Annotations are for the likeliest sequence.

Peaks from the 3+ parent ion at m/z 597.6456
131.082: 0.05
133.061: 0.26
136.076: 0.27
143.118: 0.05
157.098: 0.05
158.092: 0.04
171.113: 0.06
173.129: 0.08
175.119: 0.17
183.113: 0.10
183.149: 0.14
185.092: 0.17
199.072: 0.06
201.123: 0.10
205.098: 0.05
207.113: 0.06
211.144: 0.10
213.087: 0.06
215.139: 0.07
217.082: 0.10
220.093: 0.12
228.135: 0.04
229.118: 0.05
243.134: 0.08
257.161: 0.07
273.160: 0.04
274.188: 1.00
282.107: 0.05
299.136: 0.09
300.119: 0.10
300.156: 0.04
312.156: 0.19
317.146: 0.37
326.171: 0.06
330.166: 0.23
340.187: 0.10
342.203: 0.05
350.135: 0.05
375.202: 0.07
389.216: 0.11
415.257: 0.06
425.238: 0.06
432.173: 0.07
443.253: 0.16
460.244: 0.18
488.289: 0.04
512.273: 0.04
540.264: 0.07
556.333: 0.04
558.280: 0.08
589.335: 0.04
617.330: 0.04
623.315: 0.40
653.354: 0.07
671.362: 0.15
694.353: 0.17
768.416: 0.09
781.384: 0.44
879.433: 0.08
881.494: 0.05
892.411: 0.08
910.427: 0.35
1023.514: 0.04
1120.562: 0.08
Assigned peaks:
175.12 → y1 +R
274.19 → y2 +V
389.22 → y3 +D
623.32 → y5 +YA
694.35 → y6 +A
781.38 → y7 +S
910.43 → y8 +E
1023.51 → y9 +L
1120.56 → y10 +P
201.12 → b2 +IS
330.17 → b3 +E
443.25 → b4 +L
556.33 → b5 +L
671.36 → b6 +D
768.42 → b7 +P
881.49 → b8 +L
158.09 → y1-NH3
257.16 → y2-NH3
892.41 → y8-H2O
183.11 → b2-H2O
425.24 → b4-H2O
653.35 → b6-H2O
173.13 → a2
415.26 → a4
183.15 → internal PL-CO
185.09 → internal DP-CO
199.07 → internal SE-H2O
211.14 → internal PL
213.09 → internal DP
215.14 → internal EL-CO
217.08 → internal SE
229.12 → internal LD
243.13 → internal EL
326.17 → internal LDP
340.19 → internal PLE
342.20 → internal LLD
350.14 → internal YAD
136.08 → imm(Y)
Call: ISELLDPLESAYADVR
ID confidence: secure
Matched intensity: 70%
Cleavages seen: 13 of 15
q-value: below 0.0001
Measured neutral mass: 1789.915 Da
Further peaks fit a co-eluting peptide: FGLGLEFDPSN (2+), giving y1 133.06, b2 205.10, y2 220.09, y3 317.15, b4 375.20, y4 432.17, b5 488.29, b6 617.33

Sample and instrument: Peptides were produced with trypsin as the protease. Fragmentation mode: HCD.